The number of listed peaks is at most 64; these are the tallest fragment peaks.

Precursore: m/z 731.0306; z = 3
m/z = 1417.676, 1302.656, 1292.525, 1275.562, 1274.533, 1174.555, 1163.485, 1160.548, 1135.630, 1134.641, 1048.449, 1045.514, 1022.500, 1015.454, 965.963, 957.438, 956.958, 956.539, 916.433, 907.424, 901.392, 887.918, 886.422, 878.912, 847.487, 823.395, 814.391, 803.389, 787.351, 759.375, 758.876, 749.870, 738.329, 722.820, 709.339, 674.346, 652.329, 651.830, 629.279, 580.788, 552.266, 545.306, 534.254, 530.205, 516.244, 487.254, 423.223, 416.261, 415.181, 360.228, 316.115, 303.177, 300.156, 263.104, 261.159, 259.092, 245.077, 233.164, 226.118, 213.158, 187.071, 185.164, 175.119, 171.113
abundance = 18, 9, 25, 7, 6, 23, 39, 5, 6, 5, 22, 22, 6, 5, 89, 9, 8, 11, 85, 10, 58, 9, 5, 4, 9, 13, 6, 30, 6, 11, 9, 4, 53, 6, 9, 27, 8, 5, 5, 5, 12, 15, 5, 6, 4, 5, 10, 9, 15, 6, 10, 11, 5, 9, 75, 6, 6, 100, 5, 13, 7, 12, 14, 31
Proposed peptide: FLVGEEVDKEELEEEIQR
Confidence in the match: 99%
Other candidates: none
Modified residues: none; Mass error: +0.3 ppm; Share of listed intensity explained: 63%; Backbone bonds with an ion: 16 of 17; Protein's organism: Aquifex aeolicus; Precursor neutral mass: 2190.070 Da
Peaks accounted for:
- 175.119: y1
- 185.164: internal LV-CO
- 187.071: internal GE
- 213.158: internal LV
- 233.164: a2
- 259.092: internal EE
- 261.159: b2
- 303.177: y2
- 316.115: internal GEE
- 360.228: b3
- 416.261: y3
- 545.306: y4
- 651.830: y10 2+
- 652.329: y10 2+ 13C
- 674.346: y5
- 709.339: y11 2+
- 749.870: y12-H2O 2+
- 758.876: y12 2+
- 759.375: b13 2+
- 803.389: y6
- 814.391: y13-H2O 2+
- 823.395: y13 2+
- 878.912: y14-H2O 2+
- 887.918: y14 2+
- 907.424: y15-H2O 2+
- 916.433: y15 2+
- 956.958: y16-H2O 2+
- 965.963: y16 2+
- 1022.500: y17 2+
- 1045.514: y8
- 1174.555: y9
- 1302.656: y10
- 1417.676: y11
Another precursor seems to contribute: GLEDFYGEEFEK (2+, m/z 731.82): b2 171.113, b3 300.156, b4 415.181, y3 423.223, y4 552.266, y6 738.329, y7 901.392, y9 1163.485, y10 1292.525

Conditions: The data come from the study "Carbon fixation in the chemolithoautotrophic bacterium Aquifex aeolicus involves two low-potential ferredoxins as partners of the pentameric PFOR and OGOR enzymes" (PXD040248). The sample was sourced from Aquifex aeolicus. Protein digestion was performed with trypsin. The instrument in this experiment was Q Exactive; ions were fragmented by HCD.